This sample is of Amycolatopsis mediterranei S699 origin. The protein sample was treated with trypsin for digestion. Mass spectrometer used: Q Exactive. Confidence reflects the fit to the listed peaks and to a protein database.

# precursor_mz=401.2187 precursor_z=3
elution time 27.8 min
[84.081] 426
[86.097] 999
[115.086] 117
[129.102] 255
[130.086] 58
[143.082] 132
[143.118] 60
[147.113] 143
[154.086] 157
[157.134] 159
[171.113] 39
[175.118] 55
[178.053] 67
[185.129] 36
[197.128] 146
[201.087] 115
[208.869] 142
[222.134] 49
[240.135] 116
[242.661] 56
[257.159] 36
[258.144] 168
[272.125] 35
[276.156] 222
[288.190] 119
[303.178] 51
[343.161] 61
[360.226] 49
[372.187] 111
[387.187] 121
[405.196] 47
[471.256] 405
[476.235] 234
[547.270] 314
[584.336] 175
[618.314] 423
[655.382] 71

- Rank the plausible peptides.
  1) KQDVLAAAEEK 99%

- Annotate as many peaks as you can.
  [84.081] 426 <imm. K-NH3>
[86.097] 999 <imm. L/I>
[115.086] 117 <internal AA-CO>
[129.102] 255 <y1-H2O>
[130.086] 58 <y1-NH3>
[143.082] 132 <internal AA>
[143.118] 60 <none>
[147.113] 143 <y1>
[154.086] 157 <none>
[157.134] 159 <internal LA-CO>
[171.113] 39 <none>
[175.118] 55 <none>
[178.053] 67 <none>
[185.129] 36 <internal LA>
[197.128] 146 <none>
[201.087] 115 <internal AE>
[208.869] 142 <none>
[222.134] 49 <none>
[240.135] 116 <b2-NH3>
[242.661] 56 <none>
[257.159] 36 <b2>
[258.144] 168 <y2-H2O>
[272.125] 35 <internal AAE>
[276.156] 222 <y2>
[288.190] 119 <none>
[303.178] 51 <none>
[343.161] 61 <internal QDV>
[360.226] 49 <none>
[372.187] 111 <b3>
[387.187] 121 <y3-H2O>
[405.196] 47 <y3>
[471.256] 405 <b4>
[476.235] 234 <y4>
[547.270] 314 <y5>
[584.336] 175 <b5>
[618.314] 423 <y6>
[655.382] 71 <b6>